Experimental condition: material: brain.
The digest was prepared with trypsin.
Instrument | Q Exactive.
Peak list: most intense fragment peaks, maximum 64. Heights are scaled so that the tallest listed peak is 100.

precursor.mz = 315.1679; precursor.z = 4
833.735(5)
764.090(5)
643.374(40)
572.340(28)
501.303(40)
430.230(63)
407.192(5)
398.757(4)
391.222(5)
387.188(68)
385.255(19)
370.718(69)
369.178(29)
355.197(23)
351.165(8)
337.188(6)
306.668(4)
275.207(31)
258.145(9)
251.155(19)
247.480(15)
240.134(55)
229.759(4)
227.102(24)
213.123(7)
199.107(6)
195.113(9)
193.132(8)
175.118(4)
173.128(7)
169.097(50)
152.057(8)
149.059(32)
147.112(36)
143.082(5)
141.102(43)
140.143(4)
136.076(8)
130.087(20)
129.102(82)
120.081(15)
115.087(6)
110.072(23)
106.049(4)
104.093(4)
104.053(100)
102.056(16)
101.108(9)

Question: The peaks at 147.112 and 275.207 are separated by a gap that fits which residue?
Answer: It works out to 128.095, which fits lysine (K) (residue mass 128.095).

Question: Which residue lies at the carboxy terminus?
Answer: That is lysine (K).

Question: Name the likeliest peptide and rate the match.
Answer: KEEMPAAPEKK
Match probability: 0.99

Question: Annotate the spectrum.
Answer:
- y1+, 147.112
- y2+, 275.207
- y4+, 501.303
- y4++, 251.155
- y5+, 572.340
- y6+, 643.374
- y7++, 370.718
- y7+++, 247.480
- b2+, 258.145
- b3+, 387.188
- y1-H2O+, 129.102
- y1-NH3+, 130.087
- b2-H2O+, 240.134
- b3-H2O+, 369.178
- a1+, 101.108
- internal AA-CO, 115.087
- internal PA-CO, 141.102
- internal AA, 143.082
- internal PA, 169.097
- internal PE-CO, 199.107
- internal PE, 227.102
- internal PAAP, 337.188
- internal PEK, 355.197
- Imm-E, 102.056
- Imm-M, 104.053

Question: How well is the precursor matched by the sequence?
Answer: Taking 315.1681 as the calculated m/z, the error equals -0.8 ppm.

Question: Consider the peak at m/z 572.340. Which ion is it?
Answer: mz=572.340; ion=y5+; description=the last 5 residues (APEKK), charge 1+

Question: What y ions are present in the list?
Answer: y1, y2, y4, y5, y6 and y7.